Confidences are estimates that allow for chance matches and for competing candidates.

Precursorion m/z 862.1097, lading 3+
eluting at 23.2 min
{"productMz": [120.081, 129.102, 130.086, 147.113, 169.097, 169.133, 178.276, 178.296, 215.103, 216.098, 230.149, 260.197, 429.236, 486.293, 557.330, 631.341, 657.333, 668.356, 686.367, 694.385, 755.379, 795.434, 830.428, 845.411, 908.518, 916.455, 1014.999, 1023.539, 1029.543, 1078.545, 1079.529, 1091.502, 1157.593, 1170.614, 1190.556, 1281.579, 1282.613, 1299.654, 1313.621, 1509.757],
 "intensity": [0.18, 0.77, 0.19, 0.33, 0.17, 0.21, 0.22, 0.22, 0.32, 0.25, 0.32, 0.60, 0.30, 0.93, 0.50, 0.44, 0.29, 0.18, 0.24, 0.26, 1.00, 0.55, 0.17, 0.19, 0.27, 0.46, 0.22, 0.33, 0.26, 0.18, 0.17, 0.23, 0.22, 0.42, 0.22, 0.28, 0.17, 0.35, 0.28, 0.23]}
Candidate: VDITKETELQQEFDITHAPELK
Conf.: 0.99
Competing matches: n/a
Formula: C114H182N28O40; Calculated monoisotopic mass: 2583.3068 Da; Mass error: +0.2 ppm; Bond coverage: 16 of 21; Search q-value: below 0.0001; Precursor neutral mass: 2583.307 Da; Order not shown by the fragments: V1-D2, I3-T4, T7-E8, H17-A18, P19-E20
Annotation:
Imm-F 120.081
y_1-18 129.102
y_1-17 130.086
y_1 147.113
AP internal 169.097
b_2 215.103
TK internal 230.149
y_2 260.197
b_4 429.236
y_4 486.293
b_5 557.330
b_6-18 668.356
b_6 686.367
y_6 694.385
y_7 795.434
y_8 908.518
b_8 916.455
y_9 1023.539
b_9 1029.543
y_18^2 1078.545
b_10 1157.593
y_10 1170.614
y_11-17 1282.613
y_11 1299.654

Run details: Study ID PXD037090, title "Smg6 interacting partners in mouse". Sampled organism(s): Mus musculus. Recorded for this sample: material: chromatoid body from testis; genotype: control (Smg6 floxed, Ngn3-Cre negative); extract: DDX4 immunoprecipitation (chromatoid body isolation). The protease here was trypsin. Instrument and fragmentation method: LTQ Orbitrap Elite, HCD.